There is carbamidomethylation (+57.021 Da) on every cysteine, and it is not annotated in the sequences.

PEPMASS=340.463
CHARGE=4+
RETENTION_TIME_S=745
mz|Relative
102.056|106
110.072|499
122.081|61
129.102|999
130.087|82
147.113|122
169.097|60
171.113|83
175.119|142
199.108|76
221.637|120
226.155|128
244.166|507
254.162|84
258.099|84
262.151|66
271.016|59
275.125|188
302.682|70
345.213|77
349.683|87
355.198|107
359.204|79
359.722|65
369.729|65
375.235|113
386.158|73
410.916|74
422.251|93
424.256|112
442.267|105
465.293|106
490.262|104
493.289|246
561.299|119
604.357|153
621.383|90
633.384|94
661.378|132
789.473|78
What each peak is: 147.113 y1 | 244.166 y2 | 345.213 y3 | 442.267 y4 | 221.637 y4^2 | 369.729 y7^2 | 410.916 y12^3 | 226.155 b2 | 621.383 b6 | 359.722 b7^2 | 789.473 b8 | 129.102 y1-H2O | 130.087 y1-NH3 | 424.256 y4-H2O | 604.357 b6-NH3 | 302.682 b6-NH3^2 | 422.251 int. PRPA | 493.289 int. PRPAA
Suggested sequence: KPRPAAPAKPTPK
Est. probability: 99%
Next best: none
Mods: none | Calculated monoisotopic mass: 1357.8194 Da | Matched intensity: 56% | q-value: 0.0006 | Taxon: Macrostomum lignano | Neutral mass: 1357.823 Da | Residues the ladder does not order: R3-A6

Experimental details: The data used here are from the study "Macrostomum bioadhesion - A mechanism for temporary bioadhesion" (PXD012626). The analysed material came from Macrostomum lignano. Sample details: strain: DV1. The enzyme used for digestion was trypsin. Recorded with HCD fragmentation (instrument: Q Exactive).